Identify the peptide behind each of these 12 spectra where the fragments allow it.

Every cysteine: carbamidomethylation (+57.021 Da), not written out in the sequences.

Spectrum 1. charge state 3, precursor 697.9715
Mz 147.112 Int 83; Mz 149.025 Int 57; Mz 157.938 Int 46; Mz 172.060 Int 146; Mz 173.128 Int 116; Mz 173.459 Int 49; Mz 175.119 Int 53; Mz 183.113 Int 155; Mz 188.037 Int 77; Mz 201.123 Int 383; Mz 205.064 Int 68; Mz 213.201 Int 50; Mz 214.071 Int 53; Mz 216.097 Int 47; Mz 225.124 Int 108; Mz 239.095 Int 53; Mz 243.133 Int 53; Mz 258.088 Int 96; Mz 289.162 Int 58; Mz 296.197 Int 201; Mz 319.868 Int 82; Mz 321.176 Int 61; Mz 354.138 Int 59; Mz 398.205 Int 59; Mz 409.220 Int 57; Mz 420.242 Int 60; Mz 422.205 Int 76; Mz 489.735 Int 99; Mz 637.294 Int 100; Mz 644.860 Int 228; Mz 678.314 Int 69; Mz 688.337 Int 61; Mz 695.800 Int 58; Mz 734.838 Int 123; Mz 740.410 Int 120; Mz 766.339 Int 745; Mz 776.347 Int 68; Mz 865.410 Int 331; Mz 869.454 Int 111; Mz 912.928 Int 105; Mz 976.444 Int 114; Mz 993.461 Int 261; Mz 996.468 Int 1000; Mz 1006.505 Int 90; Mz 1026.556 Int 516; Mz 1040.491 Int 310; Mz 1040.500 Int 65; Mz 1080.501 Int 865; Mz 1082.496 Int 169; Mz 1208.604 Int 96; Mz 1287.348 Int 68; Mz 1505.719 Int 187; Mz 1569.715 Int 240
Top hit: GM[+15.9949]GNFTNM[+15.9949]GGSHEFAIAYR
How sure: strong, 90%
Other possibilities: -
Modifications: oxidation on M2 and oxidation on M8
Cleavages seen: 8 of 18
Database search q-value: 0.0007
Organism: Flavobacterium johnsoniae
Identified fragments: y_14 = 1569.715 | y_14-CH4SO = 1505.719 | y_13^2 = 734.838 | y_6 = 740.410 | y_7 = 869.454 | y_8 = 1006.505 | b_2 = 205.064 | y_3 = 409.220 | y_1 = 175.119

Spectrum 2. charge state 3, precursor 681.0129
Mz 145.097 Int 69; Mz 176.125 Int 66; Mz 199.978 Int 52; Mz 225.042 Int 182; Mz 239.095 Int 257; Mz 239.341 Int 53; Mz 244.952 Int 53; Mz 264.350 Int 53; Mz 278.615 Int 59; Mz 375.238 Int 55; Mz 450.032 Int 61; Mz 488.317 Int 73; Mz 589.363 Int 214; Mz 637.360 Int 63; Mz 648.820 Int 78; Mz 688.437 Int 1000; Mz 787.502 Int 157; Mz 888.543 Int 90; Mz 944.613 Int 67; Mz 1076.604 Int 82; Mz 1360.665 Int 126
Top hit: ATTSGTCNTATSTVVTITVR
How sure: strong, 90%
Other possibilities: -
Modifications: only the fixed ones
Cleavages seen: 6 of 19
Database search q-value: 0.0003
Organism: Flavobacterium johnsoniae
Identified fragments: y_6 = 688.437 | y_5 = 589.363 | y_7 = 787.502 | y_8 = 888.543 | y_4 = 488.317 | a_2 = 145.097 | y_3 = 375.238

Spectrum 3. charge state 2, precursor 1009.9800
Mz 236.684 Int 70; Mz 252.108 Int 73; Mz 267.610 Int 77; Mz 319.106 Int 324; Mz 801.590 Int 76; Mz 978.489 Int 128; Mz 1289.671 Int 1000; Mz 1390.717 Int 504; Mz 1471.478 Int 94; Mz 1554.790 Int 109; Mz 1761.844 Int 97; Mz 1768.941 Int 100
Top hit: GNM[+15.9949]FYTPTIQEQIDAFK
How sure: strong, 90%
Other possibilities: -
Modifications: oxidation on M3
Cleavages seen: 4 of 16
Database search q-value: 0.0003
Organism: Flavobacterium johnsoniae
Identified fragments: y_11 = 1289.671 | y_12 = 1390.717 | b_3 = 319.106 | y_8 = 978.489

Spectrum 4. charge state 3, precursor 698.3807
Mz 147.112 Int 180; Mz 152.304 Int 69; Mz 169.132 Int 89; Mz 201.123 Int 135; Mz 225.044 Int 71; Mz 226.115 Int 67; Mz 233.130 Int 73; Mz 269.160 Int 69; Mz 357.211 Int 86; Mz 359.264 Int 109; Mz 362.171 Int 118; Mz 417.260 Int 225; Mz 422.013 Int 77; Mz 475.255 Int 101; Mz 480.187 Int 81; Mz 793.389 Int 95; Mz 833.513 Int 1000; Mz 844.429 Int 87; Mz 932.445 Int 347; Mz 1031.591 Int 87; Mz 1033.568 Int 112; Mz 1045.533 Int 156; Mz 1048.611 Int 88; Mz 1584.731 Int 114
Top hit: KDLNFQEGLNTPYTLIVK
How sure: strong, 90%
Other possibilities: -
Modifications: none
Cleavages seen: 6 of 17
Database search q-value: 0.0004
Organism: Flavobacterium johnsoniae
Identified fragments: y_7 = 833.513 | b_8 = 932.445 | y_7^2 = 417.260 | y_1 = 147.112 | b_9 = 1045.533 | internal TPY = 362.171 | y_3 = 359.264 | internal PYTL = 475.255 | y_9 = 1048.611 | y_9-NH3 = 1031.591 | b_3 = 357.211 | b_2-H2O = 226.115

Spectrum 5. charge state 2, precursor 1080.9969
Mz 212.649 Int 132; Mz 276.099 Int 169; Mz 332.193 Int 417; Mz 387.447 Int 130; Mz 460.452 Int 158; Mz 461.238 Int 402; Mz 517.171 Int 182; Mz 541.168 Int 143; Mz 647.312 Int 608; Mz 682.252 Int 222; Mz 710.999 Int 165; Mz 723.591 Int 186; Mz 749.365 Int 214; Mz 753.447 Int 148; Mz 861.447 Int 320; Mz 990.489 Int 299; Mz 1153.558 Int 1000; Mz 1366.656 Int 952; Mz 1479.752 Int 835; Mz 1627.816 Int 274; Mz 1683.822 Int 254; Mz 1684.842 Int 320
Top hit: SDM[+15.9949]GAGFLNVYELTWEGQK
How sure: very strong, 99%
Other possibilities: -
Modifications: oxidation on M3
Cleavages seen: 9 of 18
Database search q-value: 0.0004
Identified fragments: y_9 = 1153.558 | y_11 = 1366.656 | y_12 = 1479.752 | y_5 = 647.312 | y_3 = 332.193 | y_4 = 461.238 | y_7 = 861.447 | y_8 = 990.489 | y_14 = 1683.822 | b_7 = 682.252 | b_6-H2O = 517.171 | internal M[+15.9949]GA = 276.099

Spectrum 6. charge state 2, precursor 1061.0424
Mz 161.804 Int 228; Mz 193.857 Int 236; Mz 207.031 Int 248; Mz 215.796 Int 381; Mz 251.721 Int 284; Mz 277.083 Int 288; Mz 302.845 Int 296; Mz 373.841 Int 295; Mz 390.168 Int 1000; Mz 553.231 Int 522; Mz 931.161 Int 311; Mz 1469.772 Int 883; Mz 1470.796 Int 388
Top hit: M[+15.9949]ELYVPENIAQDIIEISK
How sure: very weak, 30%
Other possibilities: M[+15.9949]EIYVPENIAQDIIEISK - very weak, 30%
Mass alone cannot separate the I and L versions.
Identified fragments (top candidate): b_3 = 390.168 | y_13 = 1469.772 | b_4 = 553.231 | b_2 = 277.083

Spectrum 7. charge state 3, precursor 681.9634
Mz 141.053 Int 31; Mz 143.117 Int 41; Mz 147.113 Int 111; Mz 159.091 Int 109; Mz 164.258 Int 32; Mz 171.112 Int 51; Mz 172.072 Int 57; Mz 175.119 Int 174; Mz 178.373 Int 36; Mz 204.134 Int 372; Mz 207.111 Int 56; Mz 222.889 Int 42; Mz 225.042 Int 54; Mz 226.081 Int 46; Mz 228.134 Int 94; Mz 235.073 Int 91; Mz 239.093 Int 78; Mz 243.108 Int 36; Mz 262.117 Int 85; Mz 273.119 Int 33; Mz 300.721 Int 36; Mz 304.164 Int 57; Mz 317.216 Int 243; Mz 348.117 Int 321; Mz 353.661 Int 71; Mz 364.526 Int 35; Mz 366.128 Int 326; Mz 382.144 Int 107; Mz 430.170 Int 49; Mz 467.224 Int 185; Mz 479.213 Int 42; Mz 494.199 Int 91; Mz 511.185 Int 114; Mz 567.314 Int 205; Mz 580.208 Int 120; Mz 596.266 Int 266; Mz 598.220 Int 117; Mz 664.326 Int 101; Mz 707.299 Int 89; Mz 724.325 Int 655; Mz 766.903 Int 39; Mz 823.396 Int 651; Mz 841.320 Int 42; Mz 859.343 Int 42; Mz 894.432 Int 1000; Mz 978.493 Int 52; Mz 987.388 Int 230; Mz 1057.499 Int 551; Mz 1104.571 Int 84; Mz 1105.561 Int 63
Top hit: M[+15.9949]SFESFNQYAVQEYER
How sure: very strong, 99%
Other possibilities: -
Modifications: oxidation on M1
Cleavages seen: 12 of 15
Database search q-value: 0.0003
Organism: Flavobacterium johnsoniae
Identified fragments: y_7 = 894.432 | y_5 = 724.325 | y_6 = 823.396 | y_8 = 1057.499 | y_4 = 596.266 | b_8 = 987.388 | y_3 = 467.224 | y_1 = 175.119 | b_5-H2O = 580.208 | b_5 = 598.220 | b_4 = 511.185 | b_3 = 382.144 | internal VQ = 228.134 | b_2 = 235.073 | y_5-NH3 = 707.299 | internal FN = 262.117 | y_5-H2O^2 = 353.661 | y_2 = 304.164 | internal AV = 171.112 | b_7-H2O = 841.320 | internal AV-CO = 143.117 | internal NQ = 243.108

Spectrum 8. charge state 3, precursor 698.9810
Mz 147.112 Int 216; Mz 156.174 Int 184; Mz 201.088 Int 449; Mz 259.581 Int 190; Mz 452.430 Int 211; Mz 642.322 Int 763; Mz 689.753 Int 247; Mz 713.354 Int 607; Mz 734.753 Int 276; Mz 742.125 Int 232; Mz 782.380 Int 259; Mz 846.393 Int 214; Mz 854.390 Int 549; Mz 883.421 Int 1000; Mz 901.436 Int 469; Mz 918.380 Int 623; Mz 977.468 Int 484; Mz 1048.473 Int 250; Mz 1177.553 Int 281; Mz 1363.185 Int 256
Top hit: RIDAGEASTFESTDM[+15.9949]TGYK
How sure: strong, 90%
Other possibilities: -
Modifications: oxidation on M15
Cleavages seen: 5 of 18
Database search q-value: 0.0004
Organism: Flavobacterium johnsoniae
Identified fragments: b_9-H2O = 883.421 | b_6 = 642.322 | y_8 = 918.380 | b_7 = 713.354 | y_8-CH4SO = 854.390 | b_9 = 901.436 | internal EA = 201.088 | b_11 = 1177.553 | b_8-H2O = 782.380 | y_1 = 147.112

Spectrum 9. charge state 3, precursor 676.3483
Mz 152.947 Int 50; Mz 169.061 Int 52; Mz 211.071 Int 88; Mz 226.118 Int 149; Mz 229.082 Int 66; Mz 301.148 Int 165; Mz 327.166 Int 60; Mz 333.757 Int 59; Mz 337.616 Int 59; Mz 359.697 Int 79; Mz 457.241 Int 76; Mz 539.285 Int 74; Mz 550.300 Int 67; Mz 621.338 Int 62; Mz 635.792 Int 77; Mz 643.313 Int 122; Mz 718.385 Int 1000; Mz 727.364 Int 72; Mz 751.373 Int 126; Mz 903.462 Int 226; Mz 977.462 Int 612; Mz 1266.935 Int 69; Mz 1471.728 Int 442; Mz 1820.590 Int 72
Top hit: VSNIAAPQTGGQGQPAGGAFAK
How sure: strong, 90%
Other possibilities: -
Modifications: none
Cleavages seen: 6 of 21
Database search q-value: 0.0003
Organism: Flavobacterium johnsoniae
Identified fragments: y_8 = 718.385 | y_16 = 1471.728 | y_10 = 903.462 | b_3 = 301.148 | internal PQ = 226.118 | y_8^2 = 359.697 | b_6-NH3 = 539.285 | y_16-H2O^2 = 727.364 | y_6 = 550.300 | y_7 = 621.338 | internal PQT = 327.166

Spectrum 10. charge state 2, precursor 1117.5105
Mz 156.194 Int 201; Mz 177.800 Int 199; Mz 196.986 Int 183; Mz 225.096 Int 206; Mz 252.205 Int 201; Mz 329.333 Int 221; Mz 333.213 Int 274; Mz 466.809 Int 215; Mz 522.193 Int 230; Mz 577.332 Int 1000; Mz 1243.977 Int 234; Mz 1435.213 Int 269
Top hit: TSSGSGSGFFDQHFSQPFSVK
How sure: weak, 60%
Other possibilities: -
Identified fragments: y_5 = 577.332 | y_3 = 333.213

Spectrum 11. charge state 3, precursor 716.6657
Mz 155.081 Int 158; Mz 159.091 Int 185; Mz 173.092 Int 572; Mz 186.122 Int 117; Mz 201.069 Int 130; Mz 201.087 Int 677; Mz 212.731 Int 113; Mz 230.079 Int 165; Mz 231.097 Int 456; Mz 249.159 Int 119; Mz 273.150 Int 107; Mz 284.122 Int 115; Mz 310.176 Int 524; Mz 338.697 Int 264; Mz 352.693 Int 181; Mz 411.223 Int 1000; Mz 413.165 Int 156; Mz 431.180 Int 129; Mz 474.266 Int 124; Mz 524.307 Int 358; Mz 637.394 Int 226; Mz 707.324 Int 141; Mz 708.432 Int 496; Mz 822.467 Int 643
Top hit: AETEYLNDDM[+15.9949]QNALLTYK
How sure: very strong, 99%
Other possibilities: -
Modifications: oxidation on M10
Cleavages seen: 9 of 17
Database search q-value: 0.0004
Identified fragments: y_3 = 411.223 | b_2 = 201.087 | y_7 = 822.467 | a_2 = 173.092 | y_2 = 310.176 | y_6 = 708.432 | internal ET = 231.097 | y_4 = 524.307 | y_5 = 637.394 | b_4-H2O = 413.165 | b_6 = 707.324 | b_4 = 431.180 | b_3-H2O = 284.122

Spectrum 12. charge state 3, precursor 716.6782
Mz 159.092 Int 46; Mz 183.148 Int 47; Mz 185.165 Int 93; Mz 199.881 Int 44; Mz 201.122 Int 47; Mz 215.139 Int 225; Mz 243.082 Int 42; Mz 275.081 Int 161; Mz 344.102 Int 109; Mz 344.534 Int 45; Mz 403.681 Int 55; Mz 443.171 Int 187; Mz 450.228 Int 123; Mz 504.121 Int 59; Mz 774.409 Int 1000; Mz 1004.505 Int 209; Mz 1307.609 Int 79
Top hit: NCSVPLGISSETEPNISSTR
How sure: strong, 90%
Other possibilities: -
Modifications: only the fixed ones
Cleavages seen: 5 of 19
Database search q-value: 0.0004
Identified fragments: y_7 = 774.409 | y_9 = 1004.505 | b_4-H2O = 443.171 | b_2 = 275.081 | y_4 = 450.228 | b_3-H2O = 344.102 | y_12 = 1307.609 | internal IS = 201.122

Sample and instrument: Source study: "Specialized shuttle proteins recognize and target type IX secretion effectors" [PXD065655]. Species of origin: Flavobacterium johnsoniae. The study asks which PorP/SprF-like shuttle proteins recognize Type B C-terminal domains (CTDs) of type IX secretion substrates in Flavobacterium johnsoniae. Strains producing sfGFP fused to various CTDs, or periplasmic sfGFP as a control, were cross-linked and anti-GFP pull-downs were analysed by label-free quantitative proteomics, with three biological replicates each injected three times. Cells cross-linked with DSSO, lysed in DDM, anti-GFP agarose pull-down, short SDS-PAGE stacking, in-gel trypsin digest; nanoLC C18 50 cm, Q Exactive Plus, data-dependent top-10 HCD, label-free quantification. Proteolysis: trypsin. MS used: Q Exactive Plus. Fragment m/z values are singly charged equivalents where a charge could be assigned, and as recorded otherwise.